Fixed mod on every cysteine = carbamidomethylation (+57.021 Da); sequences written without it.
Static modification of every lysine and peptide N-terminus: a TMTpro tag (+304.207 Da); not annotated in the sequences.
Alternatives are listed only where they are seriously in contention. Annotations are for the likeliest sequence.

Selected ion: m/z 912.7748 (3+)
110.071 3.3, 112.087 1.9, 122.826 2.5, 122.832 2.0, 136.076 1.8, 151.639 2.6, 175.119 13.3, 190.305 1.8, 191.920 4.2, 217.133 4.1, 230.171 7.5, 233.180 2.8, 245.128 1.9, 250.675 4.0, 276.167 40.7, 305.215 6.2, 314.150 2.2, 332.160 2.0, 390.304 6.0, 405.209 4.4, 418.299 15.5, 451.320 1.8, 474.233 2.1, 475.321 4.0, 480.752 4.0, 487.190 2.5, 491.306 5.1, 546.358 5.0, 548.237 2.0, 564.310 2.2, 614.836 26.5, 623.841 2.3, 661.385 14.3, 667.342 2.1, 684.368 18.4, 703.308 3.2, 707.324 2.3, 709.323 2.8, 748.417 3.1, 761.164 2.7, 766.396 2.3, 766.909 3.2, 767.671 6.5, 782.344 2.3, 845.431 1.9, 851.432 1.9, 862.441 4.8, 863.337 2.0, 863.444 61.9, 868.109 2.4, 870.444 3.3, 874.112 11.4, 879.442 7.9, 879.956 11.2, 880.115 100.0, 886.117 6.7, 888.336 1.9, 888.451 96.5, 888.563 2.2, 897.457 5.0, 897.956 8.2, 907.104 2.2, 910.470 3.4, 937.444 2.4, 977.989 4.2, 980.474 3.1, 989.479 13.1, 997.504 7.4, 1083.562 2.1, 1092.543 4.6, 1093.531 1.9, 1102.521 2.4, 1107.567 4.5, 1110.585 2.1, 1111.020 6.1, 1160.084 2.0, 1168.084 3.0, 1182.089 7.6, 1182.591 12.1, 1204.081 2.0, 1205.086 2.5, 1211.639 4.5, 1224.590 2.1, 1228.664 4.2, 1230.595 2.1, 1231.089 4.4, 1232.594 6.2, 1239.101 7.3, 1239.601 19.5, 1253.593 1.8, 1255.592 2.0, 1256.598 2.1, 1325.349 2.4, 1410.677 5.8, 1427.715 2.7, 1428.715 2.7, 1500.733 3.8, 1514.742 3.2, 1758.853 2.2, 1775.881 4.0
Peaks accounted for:
| m/z | ion |
|---|---|
| 175.12 | y1 +R |
| 276.17 | y2 +T |
| 405.21 | y3 +E |
| 782.34 | y6 +PLS[Phospho] |
| 937.44 | y16^2 |
| 418.30 | b1 +L |
| 475.32 | b2 +G |
| 546.36 | b3 +A |
| 661.39 | b4 +D |
| 748.42 | b5 +S |
| 863.44 | b6 +D |
| 1107.57 | b8 +PF |
| 1410.68 | b11 +STD |
| 977.99 | b16^2 |
| 1231.09 | b20^2 |
| 474.23 | y4-H3PO4 |
| 684.37 | y6-H3PO4 |
| 564.31 | y10-H3PO4^2 |
| 1228.66 | y11-H3PO4 |
| 614.84 | y11-H3PO4^2 |
| 766.40 | y14-H3PO4^2 |
| 1775.88 | y16-H3PO4 |
| 888.45 | y16-H3PO4^2 |
| 989.48 | y18-H3PO4^2 |
| 1111.02 | y21-H3PO4^2 |
| 845.43 | b6-H2O |
| 1182.09 | b20-H3PO4^2 |
| 390.30 | a1 |
| 880.12 | parent-H3PO4^3 |
| 907.10 | parent-NH3^3 |
| 217.13 | int(PF-CO) |
| 245.13 | int(PF) |
| 314.15 | int(PFS-H2O) |
| 332.16 | int(PFS) |
| 548.24 | int(PFSTD) |
| 112.09 | imm R-NH3 |
| 305.22 | tag ion |
| 1182.59 | b20-H3PO4^2+i |
Top hit: LGADSDPFSTDTLSSRPLS[Phospho]ETR
Conf.: 99%
Other possibilities: n/a
Backbone bonds with an ion: 12 of 21 | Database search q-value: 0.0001 | From protein: Ankyrin repeat and IBR domain-containing protein 1 (Ankib1, Q6ZPS6) | Residues: 920-941

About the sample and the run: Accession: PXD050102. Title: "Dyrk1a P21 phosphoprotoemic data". The specimen is from Mus musculus. Recorded for this sample: material: whole brain; time: postnatal day 21; extract: phosphopeptide immunoaffinity enrichment. The sample was digested using trypsin. Instrument: Orbitrap Fusion; fragmentation: HCD.